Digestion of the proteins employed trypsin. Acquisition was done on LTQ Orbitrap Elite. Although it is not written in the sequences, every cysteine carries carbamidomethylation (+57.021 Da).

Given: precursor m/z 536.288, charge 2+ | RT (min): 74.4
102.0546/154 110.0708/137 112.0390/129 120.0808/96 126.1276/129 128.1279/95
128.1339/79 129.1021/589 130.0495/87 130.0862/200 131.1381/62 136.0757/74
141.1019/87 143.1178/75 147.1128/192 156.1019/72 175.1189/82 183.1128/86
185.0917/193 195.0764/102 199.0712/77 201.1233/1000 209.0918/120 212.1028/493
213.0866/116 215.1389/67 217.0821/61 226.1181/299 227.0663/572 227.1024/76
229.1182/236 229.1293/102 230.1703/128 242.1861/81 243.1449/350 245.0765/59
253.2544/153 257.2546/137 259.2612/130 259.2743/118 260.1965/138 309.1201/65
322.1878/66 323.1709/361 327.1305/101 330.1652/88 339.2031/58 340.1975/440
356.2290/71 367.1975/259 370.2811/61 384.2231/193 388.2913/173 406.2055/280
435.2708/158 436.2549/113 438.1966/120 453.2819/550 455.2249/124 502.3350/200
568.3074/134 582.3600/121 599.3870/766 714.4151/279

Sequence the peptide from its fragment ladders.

The neutral mass of the precursor (m/z 536.288, 2+) is 1070.561 Da.

The y ladder begins at 19.018 (water plus a proton) and is read from the C-terminus:
y1 147.1128: +128.0950 = K
y2 260.1965: +113.0837 = L/I
y3 388.2913: +128.0948 = K
y4 502.3350: +114.0437 = N
y5 599.3870: +97.0520 = P
y6 714.4151: +115.0281 = D
From the final y ion to the full peptide (MH+): 357.15 = a gap, not read here

b-ion series, N-terminus onward, starting at 1.007 (a proton):
b1 130.0495: +129.0422 = possibly E
b2 245.0765: +115.0270 = D

Given the precursor mass, the b ion at 245.0765 and the y ion at 714.4151 break bonds that are 113.08 apart: L/I

So far the sequence reads (129.0422 Da)DLDPNKLK, with masses in place of the unread parts. L is written for L/I.

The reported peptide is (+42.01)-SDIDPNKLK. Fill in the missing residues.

129.0422 = (+42.01)-S (calculated 129.043)
Peptide mass: 1070.561 Da (calculated).

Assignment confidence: almost certain
Ion assignments: y1+ = 147.1128, y2+ = 260.1965, y3+ = 388.2913, y4+ = 502.3350, y5+ = 599.3870, y6+ = 714.4151, b1+ = 130.0495, b2+ = 245.0765, y1-H2O+ = 129.1021, y1-NH3+ = 130.0862, y2-H2O+ = 242.1861, y3-H2O+ = 370.2811, y5-NH3+ = 582.3600, b2-H2O+ = 227.0663, a1+ = 102.0546, a2+ = 217.0821, a3+ = 330.1652, internal DPN = 327.1305, internal PNK = 340.1975, internal NKL = 356.2290, internal PNKL = 453.2819, internal DPNK = 455.2249